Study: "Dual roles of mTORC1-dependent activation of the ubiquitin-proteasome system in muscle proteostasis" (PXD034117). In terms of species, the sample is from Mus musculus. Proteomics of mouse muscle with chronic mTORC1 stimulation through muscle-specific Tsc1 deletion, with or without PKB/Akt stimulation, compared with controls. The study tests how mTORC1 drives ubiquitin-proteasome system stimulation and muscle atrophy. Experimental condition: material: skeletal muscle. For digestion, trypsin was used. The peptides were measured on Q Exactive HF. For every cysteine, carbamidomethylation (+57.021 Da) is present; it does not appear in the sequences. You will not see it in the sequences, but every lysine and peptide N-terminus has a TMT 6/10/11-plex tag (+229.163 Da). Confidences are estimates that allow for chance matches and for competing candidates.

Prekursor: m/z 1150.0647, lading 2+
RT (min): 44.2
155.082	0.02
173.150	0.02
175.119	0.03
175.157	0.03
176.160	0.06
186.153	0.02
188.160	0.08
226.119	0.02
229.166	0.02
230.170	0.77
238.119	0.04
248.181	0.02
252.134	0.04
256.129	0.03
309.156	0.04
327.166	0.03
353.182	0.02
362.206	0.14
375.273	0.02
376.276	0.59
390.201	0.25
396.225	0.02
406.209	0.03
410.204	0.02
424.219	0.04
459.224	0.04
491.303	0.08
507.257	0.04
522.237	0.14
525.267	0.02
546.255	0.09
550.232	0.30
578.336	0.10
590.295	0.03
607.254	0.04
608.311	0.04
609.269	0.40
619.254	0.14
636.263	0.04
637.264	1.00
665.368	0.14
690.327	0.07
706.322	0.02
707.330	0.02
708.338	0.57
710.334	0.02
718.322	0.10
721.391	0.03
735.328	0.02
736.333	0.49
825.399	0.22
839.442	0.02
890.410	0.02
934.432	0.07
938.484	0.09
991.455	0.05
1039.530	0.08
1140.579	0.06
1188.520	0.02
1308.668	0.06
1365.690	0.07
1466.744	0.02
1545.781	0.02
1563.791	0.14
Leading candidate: CCSVPTGPATTICSSDK
Confidence in the match: 99%
Modified residues: only the fixed ones | Molecular formula: C88[13C]8H161N23[15N]2O33S3 | Theoretical neutral mass: 2298.1060 Da | Precursor mass error: +3.9 ppm | Share of listed intensity explained: 86% | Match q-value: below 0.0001 | Measured neutral mass: 2298.115 Da
Labelled peaks:
m/z 376.28: y1
m/z 491.30: y2
m/z 578.34: y3
m/z 665.37: y4
m/z 825.40: y5
m/z 938.48: y6
m/z 1039.53: y7
m/z 1140.58: y8
m/z 1308.67: y10
m/z 1365.69: y11
m/z 1466.74: y12
m/z 1563.79: y13
m/z 390.20: b1
m/z 550.23: b2
m/z 637.26: b3
m/z 736.33: b4
m/z 934.43: b6
m/z 991.46: b7
m/z 1545.78: y13-H2O
m/z 619.25: b3-H2O
m/z 718.32: b4-H2O
m/z 362.21: a1
m/z 522.24: a2
m/z 609.27: a3
m/z 708.34: a4
m/z 155.08: GP internal
m/z 226.12: GPA internal
m/z 238.12: PTG-H2O internal
m/z 256.13: PTG internal
m/z 327.17: TGPA internal
m/z 353.18: PTGP internal
m/z 424.22: PTGPA internal
m/z 525.27: PTGPAT internal
m/z 230.17: intact tag